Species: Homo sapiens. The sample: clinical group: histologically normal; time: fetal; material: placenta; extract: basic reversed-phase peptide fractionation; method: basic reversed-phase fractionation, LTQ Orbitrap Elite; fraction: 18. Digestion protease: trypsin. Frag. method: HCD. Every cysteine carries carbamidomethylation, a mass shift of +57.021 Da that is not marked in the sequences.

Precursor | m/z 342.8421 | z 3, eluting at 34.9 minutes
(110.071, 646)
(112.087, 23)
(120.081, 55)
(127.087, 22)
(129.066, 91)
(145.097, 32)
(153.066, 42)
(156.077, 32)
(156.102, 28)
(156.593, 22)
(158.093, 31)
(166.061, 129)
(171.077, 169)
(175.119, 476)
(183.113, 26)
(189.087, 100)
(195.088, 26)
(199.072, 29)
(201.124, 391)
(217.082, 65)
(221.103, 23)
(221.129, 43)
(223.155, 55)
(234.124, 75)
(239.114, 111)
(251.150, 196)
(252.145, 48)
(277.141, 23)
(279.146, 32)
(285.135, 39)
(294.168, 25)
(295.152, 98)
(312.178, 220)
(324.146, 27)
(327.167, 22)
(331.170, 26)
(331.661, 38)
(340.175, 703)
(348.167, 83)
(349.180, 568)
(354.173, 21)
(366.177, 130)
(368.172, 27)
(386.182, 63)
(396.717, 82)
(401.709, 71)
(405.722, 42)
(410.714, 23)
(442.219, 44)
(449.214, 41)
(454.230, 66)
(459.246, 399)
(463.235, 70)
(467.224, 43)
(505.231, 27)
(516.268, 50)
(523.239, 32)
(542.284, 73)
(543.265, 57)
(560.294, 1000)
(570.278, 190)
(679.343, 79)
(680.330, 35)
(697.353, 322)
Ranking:
1. TDIHTFHR	high
Modified residues: none | Elemental formula: C45H67N15O13 | Calculated monoisotopic mass: 1025.5043 Da | Intensity explained: 77% | Bonds covered: 7 of 7 | From protein: 17-beta-hydroxysteroid dehydrogenase type 1 (HSD17B1, P14061)
Assigned peaks: 560.294 -> y(4); 340.175 -> y(5)-H2O^2; 110.071 -> immonium H; 349.180 -> y(5)^2; 175.119 -> y(1); 459.246 -> y(3); 697.353 -> y(5); 312.178 -> y(2); 251.150 -> int(IH); 366.177 -> int(DIH); 239.114 -> int(HT); 189.087 -> a(2); 295.152 -> y(2)-NH3; 396.717 -> y(6)-H2O^2; 679.343 -> y(5)-H2O; 542.284 -> y(4)-H2O; 463.235 -> y(7)^2; 454.230 -> y(7)-H2O^2; 217.082 -> b(2); 386.182 -> int(HTF); 543.265 -> y(4)-NH3; 120.081 -> immonium F; 223.155 -> int(IH-CO); 442.219 -> y(3)-NH3; 467.224 -> b(4); 405.722 -> y(6)^2; 449.214 -> b(4)-H2O; 285.135 -> int(FH); 680.330 -> y(5)-NH3; 523.239 -> int(HTFH); 158.093 -> y(1)-NH3; 199.072 -> b(2)-H2O; 368.172 -> int(HTF-H2O); 294.168 -> y(2)-H2O; 112.087 -> immonium R-NH3; 221.103 -> int(HT-H2O); 156.593 -> y(2)^2